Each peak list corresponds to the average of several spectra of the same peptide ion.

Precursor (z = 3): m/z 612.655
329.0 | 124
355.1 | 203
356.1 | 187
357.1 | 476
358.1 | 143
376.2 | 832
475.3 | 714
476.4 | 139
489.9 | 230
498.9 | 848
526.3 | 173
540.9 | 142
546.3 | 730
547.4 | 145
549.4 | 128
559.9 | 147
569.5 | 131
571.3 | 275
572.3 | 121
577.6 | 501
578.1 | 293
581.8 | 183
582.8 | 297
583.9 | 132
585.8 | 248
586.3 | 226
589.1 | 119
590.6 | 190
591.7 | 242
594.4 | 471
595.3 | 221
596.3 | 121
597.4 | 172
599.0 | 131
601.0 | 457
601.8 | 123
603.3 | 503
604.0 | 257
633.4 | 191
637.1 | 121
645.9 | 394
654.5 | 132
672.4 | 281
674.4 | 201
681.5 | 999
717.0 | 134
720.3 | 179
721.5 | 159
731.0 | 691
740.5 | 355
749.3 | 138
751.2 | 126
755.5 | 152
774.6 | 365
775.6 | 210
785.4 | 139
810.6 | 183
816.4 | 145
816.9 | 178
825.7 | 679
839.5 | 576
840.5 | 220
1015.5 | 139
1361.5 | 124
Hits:
- SVGITLTLDDFQAVSNR | confident
Elemental formula: C79H130N22O28
Intensity explained: 48%
Organism: Schizosaccharomyces pombe
Residues whose order the peaks leave open: S1-V2, G3-I4, T5-L6, N16-R17
What each peak is: b4 at 357.1, b4 isotope at 358.1, y3 at 376.2, y4 at 475.3, y4 isotope at 476.4, y9^2 at 526.3, y5 at 546.3, y5 isotope at 547.4, b6 at 571.3, b6 isotope at 572.3, b11^2 at 581.8, y10^2 at 582.8, y11^2 at 633.4, b12^2 at 645.9, b7 at 672.4, y6 at 674.4, b13^2 at 681.5, b14^2 at 731.0, y13^2 at 740.5, b15^2 at 774.6, b8 at 785.4, y15^2 at 825.7, b10 at 1015.5

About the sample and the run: Sample from Schizosaccharomyces pombe. Fragmentation mode: CID. Fragment m/z values are accurate only to about 0.5.